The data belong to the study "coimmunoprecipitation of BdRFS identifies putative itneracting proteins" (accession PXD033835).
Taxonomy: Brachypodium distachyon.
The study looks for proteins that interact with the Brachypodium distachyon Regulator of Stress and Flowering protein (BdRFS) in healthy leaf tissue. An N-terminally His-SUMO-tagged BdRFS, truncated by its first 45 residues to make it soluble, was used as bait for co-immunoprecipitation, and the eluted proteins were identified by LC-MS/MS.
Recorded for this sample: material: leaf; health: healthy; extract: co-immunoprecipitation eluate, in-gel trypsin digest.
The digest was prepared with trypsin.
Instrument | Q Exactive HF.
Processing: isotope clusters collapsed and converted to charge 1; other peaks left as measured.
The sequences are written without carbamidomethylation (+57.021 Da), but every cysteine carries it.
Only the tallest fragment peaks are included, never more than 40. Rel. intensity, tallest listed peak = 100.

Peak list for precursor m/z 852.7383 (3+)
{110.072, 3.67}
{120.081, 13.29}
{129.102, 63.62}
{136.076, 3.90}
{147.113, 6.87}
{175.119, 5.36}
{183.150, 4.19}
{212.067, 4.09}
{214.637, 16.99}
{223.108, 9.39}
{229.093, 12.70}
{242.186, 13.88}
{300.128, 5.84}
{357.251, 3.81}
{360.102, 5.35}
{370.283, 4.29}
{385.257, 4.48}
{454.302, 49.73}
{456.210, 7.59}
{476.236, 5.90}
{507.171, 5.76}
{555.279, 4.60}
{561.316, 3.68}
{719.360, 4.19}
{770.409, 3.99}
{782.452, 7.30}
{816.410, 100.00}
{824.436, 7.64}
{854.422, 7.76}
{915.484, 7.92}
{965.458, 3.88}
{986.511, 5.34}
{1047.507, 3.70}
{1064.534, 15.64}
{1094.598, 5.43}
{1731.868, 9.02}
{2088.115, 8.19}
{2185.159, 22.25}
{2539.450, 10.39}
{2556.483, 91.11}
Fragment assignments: H immonium 110.072, F immonium 120.081, y1-H2O 129.102, y1 147.113, b2-NH3 212.067, b2 229.093, b3 300.128, internal DED 360.102, internal PSGVD 456.210, y4 476.236, internal FDED 507.171, internal PSGVDV 555.279, internal PHNIV 561.316, y7 719.360, y8 816.410, y9 915.484, b9 965.458, y10 986.511, b10-NH3 1047.507, b10 1064.534
Peptide call: NNAGFPHNIVFDEDAVPSGVDVS(fo)K
Probability: 35%
Next best: other - 65%